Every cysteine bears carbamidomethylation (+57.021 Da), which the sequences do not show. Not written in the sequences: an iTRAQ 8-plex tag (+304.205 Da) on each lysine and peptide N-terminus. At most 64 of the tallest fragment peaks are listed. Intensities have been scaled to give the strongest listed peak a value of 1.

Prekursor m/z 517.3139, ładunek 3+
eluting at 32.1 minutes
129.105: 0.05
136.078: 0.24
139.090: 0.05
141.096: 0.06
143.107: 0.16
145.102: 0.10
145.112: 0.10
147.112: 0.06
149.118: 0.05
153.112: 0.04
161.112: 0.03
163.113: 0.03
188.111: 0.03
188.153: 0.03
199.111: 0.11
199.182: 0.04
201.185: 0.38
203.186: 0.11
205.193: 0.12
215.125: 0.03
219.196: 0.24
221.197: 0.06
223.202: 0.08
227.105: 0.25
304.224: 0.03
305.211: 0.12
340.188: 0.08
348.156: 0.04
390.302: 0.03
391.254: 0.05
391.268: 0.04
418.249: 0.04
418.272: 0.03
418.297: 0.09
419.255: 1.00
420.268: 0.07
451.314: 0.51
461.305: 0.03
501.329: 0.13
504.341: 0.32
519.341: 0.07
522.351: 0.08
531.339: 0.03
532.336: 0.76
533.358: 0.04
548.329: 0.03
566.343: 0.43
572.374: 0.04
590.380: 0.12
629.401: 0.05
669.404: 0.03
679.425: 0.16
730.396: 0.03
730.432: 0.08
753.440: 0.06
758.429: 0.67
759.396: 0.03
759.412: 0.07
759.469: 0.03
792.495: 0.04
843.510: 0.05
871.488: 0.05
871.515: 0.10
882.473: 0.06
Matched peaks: 451.314 = y1 | 566.343 = y2 | 679.425 = y3 | 419.255 = b1 | 532.336 = b2 | 758.429 = b4 | 871.515 = b5 | 548.329 = y2-H2O | 391.254 = a1 | 504.341 = a2 | 730.432 = a4 | 305.211 = whole tag
Matches:
- NLPELIDK - confident
Mods: only the fixed ones
Formula: C56[13C]14H120N16[15N]2O20
Calculated mass: 1548.9337 Da
Precursor error: -8.9 ppm
Explained intensity: 52%
Backbone bonds with an ion: 6 of 7
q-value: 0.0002
Species: Felis catus

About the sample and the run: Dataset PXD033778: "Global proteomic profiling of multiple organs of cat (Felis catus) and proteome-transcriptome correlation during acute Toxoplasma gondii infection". Sample origin: Felis catus. Experimental condition: time: 7 days post-infection. The peptides result from digestion with trypsin. Spectra were acquired on TripleTOF 5600.